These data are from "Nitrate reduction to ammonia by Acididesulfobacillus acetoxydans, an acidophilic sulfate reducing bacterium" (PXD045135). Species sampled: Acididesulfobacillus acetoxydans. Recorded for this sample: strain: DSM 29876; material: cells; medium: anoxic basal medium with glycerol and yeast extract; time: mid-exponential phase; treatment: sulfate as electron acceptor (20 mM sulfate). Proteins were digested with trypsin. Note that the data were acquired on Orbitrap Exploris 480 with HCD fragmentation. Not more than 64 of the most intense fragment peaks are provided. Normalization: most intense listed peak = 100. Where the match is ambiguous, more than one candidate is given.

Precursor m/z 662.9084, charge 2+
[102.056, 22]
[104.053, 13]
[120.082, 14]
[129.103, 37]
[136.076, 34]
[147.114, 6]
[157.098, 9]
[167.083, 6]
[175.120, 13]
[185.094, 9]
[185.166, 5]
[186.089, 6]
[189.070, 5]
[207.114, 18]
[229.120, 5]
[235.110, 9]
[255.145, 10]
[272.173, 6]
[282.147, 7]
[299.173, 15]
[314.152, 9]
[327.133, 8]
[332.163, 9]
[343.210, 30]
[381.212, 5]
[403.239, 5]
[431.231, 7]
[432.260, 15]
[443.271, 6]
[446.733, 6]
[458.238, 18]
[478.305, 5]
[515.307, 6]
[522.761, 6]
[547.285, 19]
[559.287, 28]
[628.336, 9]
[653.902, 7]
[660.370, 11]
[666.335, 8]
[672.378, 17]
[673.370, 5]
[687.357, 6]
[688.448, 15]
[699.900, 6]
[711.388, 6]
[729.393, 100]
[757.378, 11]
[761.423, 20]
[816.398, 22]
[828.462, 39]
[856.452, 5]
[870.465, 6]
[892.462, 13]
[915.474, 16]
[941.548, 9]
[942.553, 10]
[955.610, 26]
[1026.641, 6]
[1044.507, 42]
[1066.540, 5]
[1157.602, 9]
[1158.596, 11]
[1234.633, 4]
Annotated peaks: 120.082 immonium F, 129.103 y1-H2O, 147.114 y1, 186.089 b2, 282.147 b3-NH3, 299.173 b3, 478.305 y9^2+, 653.902 parent-H2O^2+, 688.448 y6, 955.610 y9, 1026.641 y10
Interpretation: QGLAPAVPFVVVK (90%)
Share of listed intensity explained: 17%
Cleavages seen: 5 of 12
Protein: Carbamoyl phosphate synthase large chain (carB, A0A8S0X3P5)
Organism: Acididesulfobacillus acetoxydans
Neutral mass: 1323.802 Da